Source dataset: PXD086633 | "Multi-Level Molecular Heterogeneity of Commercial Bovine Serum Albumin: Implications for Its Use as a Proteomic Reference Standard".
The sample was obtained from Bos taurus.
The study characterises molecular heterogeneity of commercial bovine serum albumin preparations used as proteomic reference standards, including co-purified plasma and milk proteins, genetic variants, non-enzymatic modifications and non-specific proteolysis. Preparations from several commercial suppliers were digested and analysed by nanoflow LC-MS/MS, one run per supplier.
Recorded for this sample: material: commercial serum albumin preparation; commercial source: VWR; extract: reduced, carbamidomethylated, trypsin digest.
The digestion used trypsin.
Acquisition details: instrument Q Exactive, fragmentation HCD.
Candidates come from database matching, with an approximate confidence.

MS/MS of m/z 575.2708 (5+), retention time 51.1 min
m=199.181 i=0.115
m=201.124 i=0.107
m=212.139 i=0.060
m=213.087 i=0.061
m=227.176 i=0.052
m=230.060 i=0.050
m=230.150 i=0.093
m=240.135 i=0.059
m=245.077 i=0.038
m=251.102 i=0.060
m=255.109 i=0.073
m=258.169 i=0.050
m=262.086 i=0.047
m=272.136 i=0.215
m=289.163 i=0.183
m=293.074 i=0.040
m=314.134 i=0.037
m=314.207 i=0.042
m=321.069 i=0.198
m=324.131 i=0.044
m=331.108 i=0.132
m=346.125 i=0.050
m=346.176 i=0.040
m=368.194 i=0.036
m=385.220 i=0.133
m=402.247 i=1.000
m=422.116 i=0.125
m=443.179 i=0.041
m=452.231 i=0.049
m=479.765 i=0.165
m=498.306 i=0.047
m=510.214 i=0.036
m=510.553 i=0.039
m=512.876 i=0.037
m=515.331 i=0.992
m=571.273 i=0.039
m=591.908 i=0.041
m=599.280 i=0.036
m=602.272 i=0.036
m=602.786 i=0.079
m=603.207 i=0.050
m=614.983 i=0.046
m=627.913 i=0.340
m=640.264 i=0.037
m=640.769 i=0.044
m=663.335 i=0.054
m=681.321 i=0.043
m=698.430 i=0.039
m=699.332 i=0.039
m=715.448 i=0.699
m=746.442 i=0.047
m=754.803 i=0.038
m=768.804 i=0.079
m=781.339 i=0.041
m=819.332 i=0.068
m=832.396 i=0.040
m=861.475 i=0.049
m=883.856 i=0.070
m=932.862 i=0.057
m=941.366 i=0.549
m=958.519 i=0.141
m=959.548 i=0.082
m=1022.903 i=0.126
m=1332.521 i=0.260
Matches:
1) C[+57.0215]C[+57.0215]TKPESERMPC[+57.0215]TEDYLSLILNR (firm)
Modifications: carbamidomethylation on C1, carbamidomethylation on C2 and carbamidomethylation on C12
Formula: C118H194N34O41S4
Calculated monoisotopic mass: 2871.3024 Da
Mass error: +5.3 ppm
Intensity explained: 75%
Cleavages seen: 12 of 22
Source protein: Albumin (ALB, P02769)
Residues: 460-482
Taxon: Bos taurus
Neutral mass: 2871.318 Da
Order taken from the database: K4-M10, P11-C12, S18-L19, N22-R23
Fragment ions: 199.181 internal LI-CO | 201.124 internal LS | 212.139 internal TK-H2O | 227.176 internal LI | 230.150 internal TK | 245.077 internal ED | 258.169 y4++ | 262.086 internal C[+57.0215]T | 272.136 y2-NH3 | 289.163 y2 | 293.074 a2 | 314.134 internal PES | 314.207 internal LSL | 321.069 b2 | 346.125 internal ESE | 385.220 y3-NH3 | 402.247 y3 | 422.116 b3 | 443.179 internal PESE | 498.306 y4-NH3 | 512.876 b12+++ | 515.331 y4 | 599.280 internal PESER | 603.207 internal PC[+57.0215]TED | 627.913 b15+++ | 640.264 b10++ | 640.769 b10++ 13C | 715.448 y6 | 768.804 b12++ | 819.332 b13++ | 883.856 b14++ | 932.862 b15-NH3++ | 941.366 b15++ | 1022.903 b16++